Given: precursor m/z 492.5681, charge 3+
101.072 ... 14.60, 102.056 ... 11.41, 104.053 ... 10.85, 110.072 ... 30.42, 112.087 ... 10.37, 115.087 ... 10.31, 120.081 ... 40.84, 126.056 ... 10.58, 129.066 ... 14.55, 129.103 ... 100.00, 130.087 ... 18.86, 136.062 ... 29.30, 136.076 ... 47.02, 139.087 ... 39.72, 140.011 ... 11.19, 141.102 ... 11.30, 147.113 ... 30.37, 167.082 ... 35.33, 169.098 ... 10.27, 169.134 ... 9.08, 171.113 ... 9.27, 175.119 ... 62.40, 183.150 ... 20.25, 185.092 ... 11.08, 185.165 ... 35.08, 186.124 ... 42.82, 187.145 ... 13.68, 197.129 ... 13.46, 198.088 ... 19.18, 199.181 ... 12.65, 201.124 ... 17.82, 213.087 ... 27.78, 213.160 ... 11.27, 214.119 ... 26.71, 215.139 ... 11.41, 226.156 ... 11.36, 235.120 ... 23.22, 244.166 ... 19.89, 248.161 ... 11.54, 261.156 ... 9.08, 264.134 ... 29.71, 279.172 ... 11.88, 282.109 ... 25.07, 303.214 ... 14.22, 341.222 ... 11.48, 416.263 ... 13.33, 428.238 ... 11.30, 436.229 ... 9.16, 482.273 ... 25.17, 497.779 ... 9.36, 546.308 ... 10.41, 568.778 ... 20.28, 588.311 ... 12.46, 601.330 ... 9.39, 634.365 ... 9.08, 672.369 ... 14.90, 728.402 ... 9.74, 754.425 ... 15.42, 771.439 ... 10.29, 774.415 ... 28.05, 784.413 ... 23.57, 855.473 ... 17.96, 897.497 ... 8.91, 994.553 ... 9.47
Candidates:
#1 AGS[Phospho]PDITGSKPHTK (confident, 99%)
Calculated mass: 1474.6817 Da
Intensity explained: 24%
Cleavages seen: 6 of 13
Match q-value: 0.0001
Protein match: Ubiquitin carboxyl-terminal hydrolase (NCU08579, Q7S020)
Location: 559-572
Taxon: Neurospora crassa
Stretches of unproven order: A1-G2, S3-I6, G8-K10, P11-H12
Peak annotations:
101.072 ... 14.60 "a2", 102.056 ... 11.41 "?", 104.053 ... 10.85 "?", 110.072 ... 30.42 "immonium H", 112.087 ... 10.37 "?", 115.087 ... 10.31 "?", 120.081 ... 40.84 "?", 126.056 ... 10.58 "?", 129.066 ... 14.55 "b2", 129.103 ... 100.00 "y1-H2O", 130.087 ... 18.86 "y1-NH3", 136.062 ... 29.30 "?", 136.076 ... 47.02 "?", 139.087 ... 39.72 "?", 140.011 ... 11.19 "?", 141.102 ... 11.30 "?", 147.113 ... 30.37 "y1", 167.082 ... 35.33 "?", 169.098 ... 10.27 "?", 169.134 ... 9.08 "?", 171.113 ... 9.27 "?", 175.119 ... 62.40 "?", 183.150 ... 20.25 "?", 185.092 ... 11.08 "?", 185.165 ... 35.08 "?", 186.124 ... 42.82 "?", 187.145 ... 13.68 "?", 197.129 ... 13.46 "?", 198.088 ... 19.18 "b3-H3PO4", 199.181 ... 12.65 "?", 201.124 ... 17.82 "?", 213.087 ... 27.78 "?", 213.160 ... 11.27 "?", 214.119 ... 26.71 "?", 215.139 ... 11.41 "?", 226.156 ... 11.36 "?", 235.120 ... 23.22 "?", 244.166 ... 19.89 "?", 248.161 ... 11.54 "y2", 261.156 ... 9.08 "?", 264.134 ... 29.71 "?", 279.172 ... 11.88 "?", 282.109 ... 25.07 "?", 303.214 ... 14.22 "?", 341.222 ... 11.48 "?", 416.263 ... 13.33 "?", 428.238 ... 11.30 "y8^2", 436.229 ... 9.16 "?", 482.273 ... 25.17 "y4", 497.779 ... 9.36 "?", 546.308 ... 10.41 "?", 568.778 ... 20.28 "?", 588.311 ... 12.46 "?", 601.330 ... 9.39 "?", 634.365 ... 9.08 "?", 672.369 ... 14.90 "?", 728.402 ... 9.74 "?", 754.425 ... 15.42 "y7", 771.439 ... 10.29 "?", 774.415 ... 28.05 "?", 784.413 ... 23.57 "?", 855.473 ... 17.96 "y8", 897.497 ... 8.91 "?", 994.553 ... 9.47 "?"

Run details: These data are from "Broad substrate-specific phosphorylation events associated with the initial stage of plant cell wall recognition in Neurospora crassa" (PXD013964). Source organism: Neurospora crassa. The enzyme used for digestion was trypsin. The data come from Q Exactive.